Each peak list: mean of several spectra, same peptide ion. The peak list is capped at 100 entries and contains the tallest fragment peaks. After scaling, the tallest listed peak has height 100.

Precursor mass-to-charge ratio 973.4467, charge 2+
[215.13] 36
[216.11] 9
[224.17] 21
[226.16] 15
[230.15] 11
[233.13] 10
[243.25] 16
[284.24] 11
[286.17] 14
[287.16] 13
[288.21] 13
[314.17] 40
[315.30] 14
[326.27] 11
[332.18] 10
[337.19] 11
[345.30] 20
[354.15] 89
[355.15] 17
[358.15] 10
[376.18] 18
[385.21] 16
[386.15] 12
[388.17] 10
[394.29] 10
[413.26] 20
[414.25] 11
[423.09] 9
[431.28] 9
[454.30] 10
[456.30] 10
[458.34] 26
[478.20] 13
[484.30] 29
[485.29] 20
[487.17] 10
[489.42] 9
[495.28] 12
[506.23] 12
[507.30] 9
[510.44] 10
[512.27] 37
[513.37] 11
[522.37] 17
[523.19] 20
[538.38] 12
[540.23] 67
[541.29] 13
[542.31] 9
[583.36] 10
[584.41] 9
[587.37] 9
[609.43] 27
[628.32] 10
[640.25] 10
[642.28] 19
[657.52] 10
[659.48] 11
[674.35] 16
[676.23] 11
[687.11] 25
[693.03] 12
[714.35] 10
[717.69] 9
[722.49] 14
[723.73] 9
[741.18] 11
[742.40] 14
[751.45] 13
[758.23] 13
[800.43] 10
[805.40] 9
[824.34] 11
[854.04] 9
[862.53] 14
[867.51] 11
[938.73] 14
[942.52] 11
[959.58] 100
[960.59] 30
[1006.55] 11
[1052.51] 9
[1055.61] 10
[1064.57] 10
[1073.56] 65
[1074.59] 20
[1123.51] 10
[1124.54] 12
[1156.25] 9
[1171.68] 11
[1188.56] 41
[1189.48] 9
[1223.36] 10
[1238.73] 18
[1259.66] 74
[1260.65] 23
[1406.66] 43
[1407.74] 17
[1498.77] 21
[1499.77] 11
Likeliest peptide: Q[Gln->pyro-Glu]NQWFADNPGMSELGLR
Estimated probability: 99%
Modifications: cyclisation to pyroglutamate on Q1
Elemental formula: C85H124N24O27S
Calculated monoisotopic mass: 1944.8788 Da
Source protein: Type I restriction enzyme EcoKI endonuclease subunit (hsdR, P08956)
Residues: 430-446
Taxon: Escherichia coli
Residues the ladder does not order: Q1-N2, L16-R17
Peaks accounted for: y2+ 288.21; y3+ 345.30; y4+ 458.34; y5+ 587.37; y6+ 674.35; y7+ 805.40; y8+ 862.53; y9+ 959.58; y10+ 1073.56; y11+ 1188.56; y12+ 1259.66; y13+ 1406.66; b2+ 226.16; b3+ 354.15; b4+ 540.23; b6+ 758.23; y9-NH3+ 942.52; b3-NH3+ 337.19; b4-NH3+ 523.19; b10-H2O+ 1123.51; a4+ 512.27; b3+ 13C 355.15; b4+ 13C 541.29; y9+ 13C 960.59; y10+ 13C 1074.59; y11+ 13C 1189.48; y12+ 13C 1260.65; y13+ 13C 1407.74

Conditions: The sample material stems from Escherichia coli. The fragmentation method was HCD. Fragment masses are of low resolution, good to about 0.5 m/z.